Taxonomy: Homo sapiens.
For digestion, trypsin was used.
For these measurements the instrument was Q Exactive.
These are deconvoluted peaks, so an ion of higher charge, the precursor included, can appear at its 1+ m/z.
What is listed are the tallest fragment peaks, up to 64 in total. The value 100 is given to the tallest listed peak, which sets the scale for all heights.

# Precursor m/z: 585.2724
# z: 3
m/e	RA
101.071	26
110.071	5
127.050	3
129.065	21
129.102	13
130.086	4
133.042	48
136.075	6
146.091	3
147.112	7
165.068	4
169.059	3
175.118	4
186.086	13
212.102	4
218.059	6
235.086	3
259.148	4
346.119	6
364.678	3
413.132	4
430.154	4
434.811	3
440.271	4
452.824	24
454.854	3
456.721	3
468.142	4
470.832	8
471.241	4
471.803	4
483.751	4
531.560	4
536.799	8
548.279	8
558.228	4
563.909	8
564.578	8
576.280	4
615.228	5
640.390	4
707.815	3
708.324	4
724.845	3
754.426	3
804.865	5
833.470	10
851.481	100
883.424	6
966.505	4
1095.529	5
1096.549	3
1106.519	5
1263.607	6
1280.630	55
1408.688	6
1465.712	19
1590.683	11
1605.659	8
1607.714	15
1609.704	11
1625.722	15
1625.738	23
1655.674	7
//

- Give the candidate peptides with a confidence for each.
  - GAC[+57.0215]GQGQEDPNSLRHK: high

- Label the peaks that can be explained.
  a2+ 101.071; imm(H) 110.071; b2+ 129.065; y1-H2O+ 129.102; y1-NH3+ 130.086; imm(C(cam)) 133.042; y1+ 147.112; int(GQ) 186.086; int(PN) 212.102; int(C[+57.0215]G) 218.059; b4+ 346.119; int(GQED) 430.154; y3+ 440.271; y8++ 483.751; y9++ 548.279; y5+ 640.390; y13-NH3++ 724.845; y6+ 754.426; y14-NH3++ 804.865; y7-H2O+ 833.470; y7+ 851.481; y8+ 966.505; y11-NH3+ 1263.607; y11+ 1280.630; y12+ 1408.688; y13+ 1465.712; b15-NH3+ 1590.683; b15+ 1607.714; y14+ 1625.738

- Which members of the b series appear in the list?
  b2, b4 and b15.